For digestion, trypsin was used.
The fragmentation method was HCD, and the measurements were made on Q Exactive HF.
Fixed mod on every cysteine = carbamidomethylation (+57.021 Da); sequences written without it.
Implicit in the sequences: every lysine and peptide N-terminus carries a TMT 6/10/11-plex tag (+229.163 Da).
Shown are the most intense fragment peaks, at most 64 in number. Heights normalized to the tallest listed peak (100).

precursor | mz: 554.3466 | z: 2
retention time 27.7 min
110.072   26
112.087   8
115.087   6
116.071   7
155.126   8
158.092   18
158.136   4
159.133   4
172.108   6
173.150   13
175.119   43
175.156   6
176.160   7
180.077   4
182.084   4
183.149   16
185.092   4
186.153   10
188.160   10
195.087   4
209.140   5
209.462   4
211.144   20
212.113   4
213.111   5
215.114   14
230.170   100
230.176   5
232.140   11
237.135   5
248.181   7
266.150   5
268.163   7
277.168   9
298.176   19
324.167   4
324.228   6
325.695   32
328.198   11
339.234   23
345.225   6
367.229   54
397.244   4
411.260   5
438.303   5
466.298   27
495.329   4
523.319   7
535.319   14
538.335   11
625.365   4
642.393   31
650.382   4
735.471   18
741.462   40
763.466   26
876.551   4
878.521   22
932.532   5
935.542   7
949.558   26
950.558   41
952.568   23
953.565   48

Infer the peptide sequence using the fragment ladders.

Precursor m/z 554.3466, charge 2+, neutral mass 1106.679 Da.

y series, reading in from the C-terminus, initial value water plus a proton (19.018):
y1 175.119: +156.101 = R
y2 232.140: +57.021 = G
y3 345.225: +113.085 = L/I
y? 642.393: +297.168 = a gap (residues unknown)
y? 741.462: +99.069 = V
Step from the final y ion to the whole peptide (MH+): 366.22 = H with the terminal +229.16

Beginning at a proton (1.007), read the b ions from the N-terminus:
b1 367.229: +366.222 = H with the terminal +229.16
b2 466.298: +99.069 = V
b4 650.382: +184.084 = perhaps P + S (order unknown)
b5 763.466: +113.084 = L/I
b6 876.551: +113.085 = L/I
Step from the last b ion to MH+ less water: 213.12 = perhaps G + R, or N + V (order unknown)

That gives HV{184.084}LLGR; these steps do not settle the rest. Read L as L or I.

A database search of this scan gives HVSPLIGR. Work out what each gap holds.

- SP: calculated 184.085, observed 184.084
The peptide's calculated mass is 1106.676 Da.

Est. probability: 99%
Ion assignments:
110.072,imm(H)
112.087,imm(R-NH3)
158.092,y_1-NH3
175.119,y_1
183.149,internal PL-CO
185.092,internal SP
211.144,internal PL
215.114,y_2-NH3
230.170,tag ion
232.140,y_2
298.176,internal SPL
324.228,internal PLI
325.695,b_4++
328.198,y_3-NH3
339.234,a_1
345.225,y_3
367.229,b_1
397.244,internal VSPL
411.260,internal SPLI
438.303,a_2
466.298,b_2
535.319,b_3-H2O
538.335,y_5-NH3
625.365,y_6-NH3
642.393,y_6
650.382,b_4
735.471,a_5
741.462,y_7
763.466,b_5
876.551,b_6